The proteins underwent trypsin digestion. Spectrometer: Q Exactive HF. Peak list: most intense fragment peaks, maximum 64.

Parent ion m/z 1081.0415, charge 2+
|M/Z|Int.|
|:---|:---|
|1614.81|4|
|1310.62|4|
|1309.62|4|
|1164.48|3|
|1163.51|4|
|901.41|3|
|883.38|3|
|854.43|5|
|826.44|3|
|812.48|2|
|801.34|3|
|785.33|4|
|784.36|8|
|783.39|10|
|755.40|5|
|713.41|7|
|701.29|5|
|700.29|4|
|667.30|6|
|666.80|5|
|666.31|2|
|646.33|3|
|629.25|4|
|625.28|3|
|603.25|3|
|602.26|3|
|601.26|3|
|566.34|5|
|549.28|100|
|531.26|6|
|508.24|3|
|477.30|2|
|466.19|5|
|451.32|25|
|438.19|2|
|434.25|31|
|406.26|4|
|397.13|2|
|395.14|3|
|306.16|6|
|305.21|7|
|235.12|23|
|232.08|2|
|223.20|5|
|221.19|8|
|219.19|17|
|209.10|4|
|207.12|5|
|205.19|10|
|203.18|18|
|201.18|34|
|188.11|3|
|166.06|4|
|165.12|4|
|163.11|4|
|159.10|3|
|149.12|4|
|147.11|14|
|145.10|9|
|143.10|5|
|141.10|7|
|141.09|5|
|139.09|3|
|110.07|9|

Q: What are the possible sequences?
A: (itraq8)-EDPHAC(cam)YATVFDK(itraq8)
Reliability: very high
Other contenders: nothing close

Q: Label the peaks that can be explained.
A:
immonium H 110.07
int PH-CO 207.12
int HA 209.10
int AC(cam) 232.08
int PH 235.12
tag ion 305.21
int PHA 306.16
int AC(cam)Y 395.14
a1 406.26
b1 434.25
y1 451.32
int PHAC(cam) 466.19
b2-H2O 531.26
b2 549.28
y2 566.34
int PHAC(cam)Y 629.25
b3 646.33
b9-H2O 2+ 666.31
int PHAC(cam)YA 700.29
y3 713.41
a4 755.40
b4 783.39
y4 812.48
a5 826.44
b5 854.43

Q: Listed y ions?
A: y1, y2, y3 and y4.

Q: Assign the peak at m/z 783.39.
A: The peak at m/z 783.39 comes from b4, that is, the first 4 residues (EDPH), charge 1+.

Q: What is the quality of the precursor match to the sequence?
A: The m/z should be 1081.0458 in theory, so the error is -4.0 ppm.

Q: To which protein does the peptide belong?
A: Albumin (B3VHM9), residues 363 to 375 (other genes whose proteins hold it: 1).